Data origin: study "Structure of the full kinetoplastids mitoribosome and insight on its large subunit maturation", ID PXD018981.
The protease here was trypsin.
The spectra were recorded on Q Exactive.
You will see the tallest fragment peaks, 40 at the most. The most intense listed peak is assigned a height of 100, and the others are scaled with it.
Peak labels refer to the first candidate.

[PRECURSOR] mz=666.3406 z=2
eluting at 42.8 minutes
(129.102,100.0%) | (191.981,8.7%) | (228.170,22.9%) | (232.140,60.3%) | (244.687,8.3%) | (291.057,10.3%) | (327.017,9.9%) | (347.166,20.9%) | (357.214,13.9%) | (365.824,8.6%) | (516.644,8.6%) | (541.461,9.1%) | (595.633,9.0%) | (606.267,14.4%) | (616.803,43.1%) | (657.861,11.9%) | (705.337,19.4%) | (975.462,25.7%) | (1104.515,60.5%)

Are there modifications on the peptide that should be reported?
Yes. Modification entry: carbamidomethylation on C8 and deamidation on N10.

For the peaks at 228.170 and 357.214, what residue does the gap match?
The gap comes to 129.044. The residue that fits is glutamate (E), residue mass 129.043.

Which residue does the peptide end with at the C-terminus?
That is arginine (R).

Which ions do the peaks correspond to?
* 232.140 = y2 +GR
* 347.166 = y3 +N[Deamidated]
* 606.267 = y5 +C[Carbamidomethyl]V
* 705.337 = y6 +V
* 975.462 = y9 +GNV
* 1104.515 = y10 +E
* 616.803 = y11^2 +K
* 228.170 = b2 +VK
* 357.214 = b3 +E

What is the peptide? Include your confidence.
VKEGNVVC[Carbamidomethyl]VN[Deamidated]GR
ID confidence: 0.99
Next best: -

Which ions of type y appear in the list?
y2, y3, y5, y6, y9, y10 and y11.

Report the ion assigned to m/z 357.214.
The peak at m/z 357.214 is the ion b3, which here means the first 3 residues (VKE), charge 1+.